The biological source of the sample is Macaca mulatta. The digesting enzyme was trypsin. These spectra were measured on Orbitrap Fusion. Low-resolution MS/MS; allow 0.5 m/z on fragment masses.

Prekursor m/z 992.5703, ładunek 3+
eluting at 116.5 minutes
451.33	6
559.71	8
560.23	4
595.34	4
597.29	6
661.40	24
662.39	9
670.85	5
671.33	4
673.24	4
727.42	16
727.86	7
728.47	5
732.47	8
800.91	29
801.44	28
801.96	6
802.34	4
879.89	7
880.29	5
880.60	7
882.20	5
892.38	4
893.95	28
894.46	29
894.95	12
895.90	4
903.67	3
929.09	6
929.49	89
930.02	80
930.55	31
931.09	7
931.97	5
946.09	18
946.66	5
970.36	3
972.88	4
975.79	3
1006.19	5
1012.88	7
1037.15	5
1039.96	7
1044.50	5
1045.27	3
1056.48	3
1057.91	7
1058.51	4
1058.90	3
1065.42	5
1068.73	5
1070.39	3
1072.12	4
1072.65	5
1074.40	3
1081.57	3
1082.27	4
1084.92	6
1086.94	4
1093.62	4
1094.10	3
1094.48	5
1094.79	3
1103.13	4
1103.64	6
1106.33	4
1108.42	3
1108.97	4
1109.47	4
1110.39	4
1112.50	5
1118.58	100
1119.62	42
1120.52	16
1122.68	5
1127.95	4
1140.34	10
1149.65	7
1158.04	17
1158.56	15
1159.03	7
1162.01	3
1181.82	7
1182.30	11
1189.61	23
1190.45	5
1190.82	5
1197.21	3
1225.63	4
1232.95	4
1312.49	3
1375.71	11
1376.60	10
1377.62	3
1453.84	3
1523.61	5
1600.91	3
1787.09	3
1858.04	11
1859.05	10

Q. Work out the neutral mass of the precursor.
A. 2974.689 Da, the result of (m/z minus 1.00728) times 3.

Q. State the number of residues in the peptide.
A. 17 residues long.

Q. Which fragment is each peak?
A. 451.33 y1 +K[+304.2071], 661.40 y3 +PL, 732.47 y4 +A, 1118.58 y7 +PEC[+57.0215], 1189.61 y8 +A, 595.34 y8^2, 1375.71 y9 +W, 670.85 b6^2, 1453.84 b7 +I, 727.42 b7^2, 1600.91 b8 +F, 800.91 b8^2, 1787.09 b9 +W, 894.46 b9^2, 1858.04 b10 +A, 929.49 b10^2, 1122.68 b13^2 +PEC[+57.0215], 1158.04 b14^2 +A, 662.39 y3 13C, 1119.62 y7 13C, 1190.45 y8 13C, 1376.60 y9 13C, 1859.05 b10 13C

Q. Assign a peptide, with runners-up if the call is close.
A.
1. [+304.2071]-K[+304.2071]EDLVFIFWAPEC[+57.0215]APLK[+304.2071] (0.99)

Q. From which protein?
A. Cofilin 1 (CFL1, A0A1D5RAM4), residues 107 to 123; the same sequence is also encoded elsewhere (other genes: 1).

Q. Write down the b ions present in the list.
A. b6, b7, b8, b9, b10, b13 and b14.